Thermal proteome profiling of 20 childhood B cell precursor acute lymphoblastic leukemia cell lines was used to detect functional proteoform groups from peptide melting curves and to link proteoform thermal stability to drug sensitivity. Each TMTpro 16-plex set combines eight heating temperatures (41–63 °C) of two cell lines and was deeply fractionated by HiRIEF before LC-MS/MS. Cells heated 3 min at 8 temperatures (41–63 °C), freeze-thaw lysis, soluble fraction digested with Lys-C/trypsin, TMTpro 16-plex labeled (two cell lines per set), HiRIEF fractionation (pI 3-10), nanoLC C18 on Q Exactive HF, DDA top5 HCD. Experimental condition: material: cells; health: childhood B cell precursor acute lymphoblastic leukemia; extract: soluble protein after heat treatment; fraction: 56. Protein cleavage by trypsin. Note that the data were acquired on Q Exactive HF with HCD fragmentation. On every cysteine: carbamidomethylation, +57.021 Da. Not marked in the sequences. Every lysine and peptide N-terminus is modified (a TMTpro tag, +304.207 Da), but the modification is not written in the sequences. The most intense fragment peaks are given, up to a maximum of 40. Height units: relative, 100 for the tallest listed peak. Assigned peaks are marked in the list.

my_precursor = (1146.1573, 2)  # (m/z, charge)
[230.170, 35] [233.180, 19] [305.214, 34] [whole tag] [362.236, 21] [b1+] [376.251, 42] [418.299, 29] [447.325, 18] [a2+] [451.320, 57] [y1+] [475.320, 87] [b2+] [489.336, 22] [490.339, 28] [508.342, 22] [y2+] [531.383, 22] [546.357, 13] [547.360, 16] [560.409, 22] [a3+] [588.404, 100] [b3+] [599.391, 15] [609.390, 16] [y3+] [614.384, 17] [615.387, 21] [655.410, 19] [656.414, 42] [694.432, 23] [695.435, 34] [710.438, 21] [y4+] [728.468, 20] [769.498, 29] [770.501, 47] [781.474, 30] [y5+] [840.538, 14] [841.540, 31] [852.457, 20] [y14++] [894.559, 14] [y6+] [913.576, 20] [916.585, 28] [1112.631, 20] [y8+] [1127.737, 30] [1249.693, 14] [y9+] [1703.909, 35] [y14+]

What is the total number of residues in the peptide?
17 residues in total.

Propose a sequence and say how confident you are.
1. GLIPAGTQHSMIATTGK (0.99)

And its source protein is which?
Protein PRRC2C (PRRC2C, Q9Y520), residues 2638 to 2654.

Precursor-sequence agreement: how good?
The error is +1.6 ppm, given a calculated m/z of 1146.1555.

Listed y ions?
y1, y2, y3, y4, y5, y6, y8, y9 and y14.

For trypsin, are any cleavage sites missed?
None were missed.